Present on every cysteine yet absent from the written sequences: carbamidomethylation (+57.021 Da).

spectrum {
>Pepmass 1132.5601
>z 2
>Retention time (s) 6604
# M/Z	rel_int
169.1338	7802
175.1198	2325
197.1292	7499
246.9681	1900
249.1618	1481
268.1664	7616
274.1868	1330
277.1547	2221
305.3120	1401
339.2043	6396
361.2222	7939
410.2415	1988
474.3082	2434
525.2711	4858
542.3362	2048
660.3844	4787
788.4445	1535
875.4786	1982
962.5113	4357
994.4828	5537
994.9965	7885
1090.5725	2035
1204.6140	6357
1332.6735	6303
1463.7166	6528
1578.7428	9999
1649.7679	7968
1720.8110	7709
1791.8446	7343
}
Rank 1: LYPVAAADMQNQSSQWLSVR - 99%
Chemical formula: C99H154N28O31S
Share of listed intensity explained: 91%
Backbone bonds with an ion: 17 of 19
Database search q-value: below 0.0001
Stretches of unproven order: L1-Y2, P3-V4
Fragment assignments: 169.1338 -> int. PV-CO; 175.1198 -> y1; 197.1292 -> int. PV; 249.1618 -> a2; 268.1664 -> int. PVA; 274.1868 -> y2; 277.1547 -> b2; 339.2043 -> int. PVAA; 361.2222 -> y3; 410.2415 -> int. PVAAA; 474.3082 -> y4; 525.2711 -> int. PVAAAD; 660.3844 -> y5; 788.4445 -> y6; 875.4786 -> y7; 962.5113 -> y8; 994.4828 -> y18^2; 1090.5725 -> y9; 1204.6140 -> y10; 1332.6735 -> y11; 1463.7166 -> y12; 1578.7428 -> y13; 1649.7679 -> y14; 1720.8110 -> y15; 1791.8446 -> y16

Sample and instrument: Proteins were proteolysed with trypsin. Instrument: Q Exactive.